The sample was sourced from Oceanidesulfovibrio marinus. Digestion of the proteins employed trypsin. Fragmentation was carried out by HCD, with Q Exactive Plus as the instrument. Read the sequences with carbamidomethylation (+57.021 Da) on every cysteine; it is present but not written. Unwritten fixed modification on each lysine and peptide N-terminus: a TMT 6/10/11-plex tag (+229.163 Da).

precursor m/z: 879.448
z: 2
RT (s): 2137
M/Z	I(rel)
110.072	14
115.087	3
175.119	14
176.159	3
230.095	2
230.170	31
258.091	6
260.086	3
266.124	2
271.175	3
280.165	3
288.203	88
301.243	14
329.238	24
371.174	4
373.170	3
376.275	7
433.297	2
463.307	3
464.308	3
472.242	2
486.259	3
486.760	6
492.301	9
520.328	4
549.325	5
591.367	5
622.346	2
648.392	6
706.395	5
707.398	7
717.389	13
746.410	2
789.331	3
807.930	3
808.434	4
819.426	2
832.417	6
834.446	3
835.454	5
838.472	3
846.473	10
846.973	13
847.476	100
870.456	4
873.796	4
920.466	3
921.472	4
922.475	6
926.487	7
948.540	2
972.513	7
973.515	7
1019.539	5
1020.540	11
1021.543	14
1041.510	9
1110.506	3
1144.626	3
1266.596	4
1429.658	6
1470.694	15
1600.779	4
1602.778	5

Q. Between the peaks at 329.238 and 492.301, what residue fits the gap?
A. They sit 163.063 apart, and that matches tyrosine (Y) (residue mass 163.063).

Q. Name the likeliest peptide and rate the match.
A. VYGVYDDASGVDIR (near certain)

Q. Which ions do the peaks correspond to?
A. 175.119: y1+ +R; 288.203: y2+ +I; 717.389: y7+; 832.417: y8+ +D; 1110.506: y10+ +YD; 1266.596: y12+ +GV; 1429.658: y13+ +Y; 329.238: b1+ +V; 492.301: b2+ +Y; 549.325: b3+ +G; 648.392: b4+ +V; 926.487: b6+ +YD; 1041.510: b7+ +D; 1470.694: b12+; 271.175: y2-NH3+; 301.243: a1+; 464.308: a2+; 230.170: whole tag